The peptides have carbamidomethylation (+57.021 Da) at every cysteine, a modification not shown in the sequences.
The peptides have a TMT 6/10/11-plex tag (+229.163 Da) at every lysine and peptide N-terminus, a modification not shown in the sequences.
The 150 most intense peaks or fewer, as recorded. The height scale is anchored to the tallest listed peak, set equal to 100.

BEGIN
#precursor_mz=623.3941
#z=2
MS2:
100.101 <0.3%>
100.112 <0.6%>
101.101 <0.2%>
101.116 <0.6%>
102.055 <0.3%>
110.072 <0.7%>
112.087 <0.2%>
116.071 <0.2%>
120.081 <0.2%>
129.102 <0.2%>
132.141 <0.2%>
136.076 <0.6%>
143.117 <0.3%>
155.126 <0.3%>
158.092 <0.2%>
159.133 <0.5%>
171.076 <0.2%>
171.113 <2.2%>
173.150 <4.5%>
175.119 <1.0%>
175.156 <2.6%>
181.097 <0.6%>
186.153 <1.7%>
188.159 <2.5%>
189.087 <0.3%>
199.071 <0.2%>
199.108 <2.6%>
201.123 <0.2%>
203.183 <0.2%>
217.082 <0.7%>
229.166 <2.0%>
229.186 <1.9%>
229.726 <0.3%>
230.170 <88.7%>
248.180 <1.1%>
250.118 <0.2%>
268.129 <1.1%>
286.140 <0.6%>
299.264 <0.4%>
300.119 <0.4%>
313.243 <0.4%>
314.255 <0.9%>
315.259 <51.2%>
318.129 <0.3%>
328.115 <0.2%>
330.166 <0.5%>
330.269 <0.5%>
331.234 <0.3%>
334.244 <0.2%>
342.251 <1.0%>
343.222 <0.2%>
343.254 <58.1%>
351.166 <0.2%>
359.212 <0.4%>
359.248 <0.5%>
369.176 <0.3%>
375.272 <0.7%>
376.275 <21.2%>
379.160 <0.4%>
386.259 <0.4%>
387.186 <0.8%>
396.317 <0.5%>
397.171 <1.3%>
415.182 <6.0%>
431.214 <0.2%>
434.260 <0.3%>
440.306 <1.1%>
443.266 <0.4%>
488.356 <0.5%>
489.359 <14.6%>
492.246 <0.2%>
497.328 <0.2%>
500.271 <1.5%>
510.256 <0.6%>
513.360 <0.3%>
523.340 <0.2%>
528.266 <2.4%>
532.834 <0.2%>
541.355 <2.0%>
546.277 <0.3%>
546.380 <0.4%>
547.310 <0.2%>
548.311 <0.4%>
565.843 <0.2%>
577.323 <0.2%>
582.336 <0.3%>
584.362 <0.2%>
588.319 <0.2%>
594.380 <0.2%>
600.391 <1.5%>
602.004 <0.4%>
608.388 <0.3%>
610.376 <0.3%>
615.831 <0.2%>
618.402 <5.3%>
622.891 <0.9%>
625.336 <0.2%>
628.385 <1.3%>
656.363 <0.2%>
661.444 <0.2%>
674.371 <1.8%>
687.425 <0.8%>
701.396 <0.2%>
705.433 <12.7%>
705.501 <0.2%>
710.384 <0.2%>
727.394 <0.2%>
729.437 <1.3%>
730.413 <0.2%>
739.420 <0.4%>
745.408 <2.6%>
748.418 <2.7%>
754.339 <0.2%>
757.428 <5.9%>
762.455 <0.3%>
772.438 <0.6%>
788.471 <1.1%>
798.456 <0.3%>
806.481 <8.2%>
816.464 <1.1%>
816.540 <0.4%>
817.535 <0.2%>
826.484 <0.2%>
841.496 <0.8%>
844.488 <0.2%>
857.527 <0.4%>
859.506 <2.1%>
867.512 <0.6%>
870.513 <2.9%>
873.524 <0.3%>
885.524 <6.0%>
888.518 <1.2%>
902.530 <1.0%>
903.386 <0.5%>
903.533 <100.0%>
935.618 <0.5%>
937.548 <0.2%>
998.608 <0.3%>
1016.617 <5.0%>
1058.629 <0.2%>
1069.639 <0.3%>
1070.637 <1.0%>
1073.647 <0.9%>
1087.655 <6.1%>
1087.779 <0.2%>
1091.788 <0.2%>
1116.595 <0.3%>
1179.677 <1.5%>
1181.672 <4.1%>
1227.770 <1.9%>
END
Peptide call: IPTSEIK
Probability: 0.99
Elemental formula: C51[13C]8H102N10[15N]2O16
Theoretical neutral mass: 1244.7746 Da
Bonds covered: 6 of 6
Organism: Staphylococcus aureus
Neutral mass: 1244.774 Da
Order not fixed by the main ion series: none
Fragment annotation: y_6 at 903.533, tag ion at 230.170, b_1 at 343.254, a_1 at 315.259, y_1 at 376.275, y_2 at 489.359, y_4 at 705.433, y_5 at 806.481, internal PTSE at 415.182, y_6-H2O at 885.524, b_5 at 757.428, y_3 at 618.402, b_6 at 870.513, internal PT at 199.108, internal PTSEI at 528.266, internal PT-CO at 171.113, b_3 at 541.355, y_3-H2O at 600.391, a_5 at 729.437, b_4 at 628.385, internal PTS-H2O at 268.129, b_2 at 440.306, y_5-H2O at 788.471, y_4-H2O at 687.425, internal SE at 217.082, internal PTS at 286.140, internal PT-H2O at 181.097, y_1-NH3 at 359.248, internal SEI at 330.166, y_6-H2O++ at 443.266, b_5-H2O at 739.420, internal TSE-H2O at 300.119, internal TSE at 318.129, internal TS at 189.087, a_3 at 513.360, imm(E) at 102.055, b_4-H2O at 610.376, b_3-H2O at 523.340, internal TSEI at 431.214, internal TS-H2O at 171.076, internal SE-H2O at 199.071

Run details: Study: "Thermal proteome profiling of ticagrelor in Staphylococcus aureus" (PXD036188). Origin (species): Staphylococcus aureus. Sample details: tmt mix: ticagrelor doses and temperatures (2D thermal proteome profiling). Peptides were generated by digestion with trypsin. Instrument of acquisition: Q Exactive.